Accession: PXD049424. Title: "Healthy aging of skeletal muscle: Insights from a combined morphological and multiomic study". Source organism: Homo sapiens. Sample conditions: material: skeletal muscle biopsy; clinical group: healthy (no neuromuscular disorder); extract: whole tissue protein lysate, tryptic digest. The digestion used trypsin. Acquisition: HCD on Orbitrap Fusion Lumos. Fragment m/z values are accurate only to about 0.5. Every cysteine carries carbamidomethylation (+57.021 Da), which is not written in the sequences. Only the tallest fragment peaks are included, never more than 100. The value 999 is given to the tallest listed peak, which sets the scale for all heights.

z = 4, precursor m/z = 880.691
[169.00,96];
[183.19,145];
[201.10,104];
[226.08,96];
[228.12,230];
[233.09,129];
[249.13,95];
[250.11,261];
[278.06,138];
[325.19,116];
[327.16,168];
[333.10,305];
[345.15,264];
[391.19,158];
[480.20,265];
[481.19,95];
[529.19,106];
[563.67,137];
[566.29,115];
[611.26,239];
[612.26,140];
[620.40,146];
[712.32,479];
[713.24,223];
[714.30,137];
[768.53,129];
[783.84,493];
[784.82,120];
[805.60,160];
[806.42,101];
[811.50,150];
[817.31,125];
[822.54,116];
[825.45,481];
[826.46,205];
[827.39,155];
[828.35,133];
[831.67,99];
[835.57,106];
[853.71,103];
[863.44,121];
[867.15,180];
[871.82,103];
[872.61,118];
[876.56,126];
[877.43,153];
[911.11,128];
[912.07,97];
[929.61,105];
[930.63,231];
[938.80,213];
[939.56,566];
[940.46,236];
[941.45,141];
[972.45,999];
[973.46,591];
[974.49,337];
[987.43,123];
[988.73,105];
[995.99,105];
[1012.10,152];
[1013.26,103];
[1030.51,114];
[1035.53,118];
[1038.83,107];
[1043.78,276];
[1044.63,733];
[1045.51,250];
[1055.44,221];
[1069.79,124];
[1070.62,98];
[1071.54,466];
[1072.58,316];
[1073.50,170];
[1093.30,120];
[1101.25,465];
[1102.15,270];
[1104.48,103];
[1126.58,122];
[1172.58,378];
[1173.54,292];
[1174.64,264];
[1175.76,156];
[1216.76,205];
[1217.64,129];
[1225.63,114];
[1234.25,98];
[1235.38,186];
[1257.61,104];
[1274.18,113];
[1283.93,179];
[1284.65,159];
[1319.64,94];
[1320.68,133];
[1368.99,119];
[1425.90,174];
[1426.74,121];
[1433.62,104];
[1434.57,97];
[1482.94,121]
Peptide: LNVKNEELDAMM[Oxidation]KEASGPINFTVFLTMFGEK (prob. 0.75); alternatively LNVKNEELDAM[Oxidation]MKEASGPINFTVFLTMFGEK (prob. 0.15)
Same sequence; the site is what is uncertain.
Source protein: Myosin regulatory light chain 11 (MYL11, Q96A32); Observed mass: 3518.735 Da
Ions assigned, taking the likeliest candidate:
y3 333.10
y4 480.20
y5 611.26
y6 712.32
y7 825.45
y8 972.45
y9 1071.54
y10 1172.58
y11 1319.64
y12 1433.62
b2 228.12
b3 327.16
b9 1055.44
b10 1126.58
b11 1257.61
b15++ 867.15
b18++ 987.43
b20++ 1101.25
y4 iso1 481.19
y6 iso1 713.24
y7 iso1 826.46
y8 iso1 973.46
y9 iso1 1072.58
y10 iso1 1173.54
y12 iso1 1434.57